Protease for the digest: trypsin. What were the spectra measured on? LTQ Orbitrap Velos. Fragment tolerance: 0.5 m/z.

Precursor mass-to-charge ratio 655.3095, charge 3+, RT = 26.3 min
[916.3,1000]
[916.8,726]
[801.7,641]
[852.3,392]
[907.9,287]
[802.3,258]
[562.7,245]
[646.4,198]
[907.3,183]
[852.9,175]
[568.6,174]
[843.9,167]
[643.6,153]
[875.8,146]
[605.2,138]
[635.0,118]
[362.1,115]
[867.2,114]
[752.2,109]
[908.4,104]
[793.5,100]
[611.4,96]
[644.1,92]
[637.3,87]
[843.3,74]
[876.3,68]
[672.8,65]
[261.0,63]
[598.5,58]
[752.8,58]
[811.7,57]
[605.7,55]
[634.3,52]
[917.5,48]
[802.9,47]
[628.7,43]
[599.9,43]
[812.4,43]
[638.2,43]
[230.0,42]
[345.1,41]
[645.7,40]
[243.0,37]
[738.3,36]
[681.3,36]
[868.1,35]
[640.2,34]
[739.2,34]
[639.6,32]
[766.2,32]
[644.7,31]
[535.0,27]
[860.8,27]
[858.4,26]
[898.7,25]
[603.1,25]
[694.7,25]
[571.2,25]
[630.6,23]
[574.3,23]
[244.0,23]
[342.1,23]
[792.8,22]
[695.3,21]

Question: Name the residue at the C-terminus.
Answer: N, that is, asparagine.

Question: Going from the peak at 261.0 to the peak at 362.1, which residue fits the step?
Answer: The gap amounts to 101.1; the matching residue is threonine (T) at residue mass 101.0.

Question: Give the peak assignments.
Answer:
261.0: y2+
362.1: y3+
599.9: y11++
875.8: y15++
342.1: b3+
766.2: b6+
644.1: b11++
752.2: b13++
801.7: b14++
852.3: b15++
916.3: b16++
843.9: b15-NH3++ or b15-H2O++

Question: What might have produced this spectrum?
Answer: NVQFNYPHTSVTDVTQN, near certain, 99%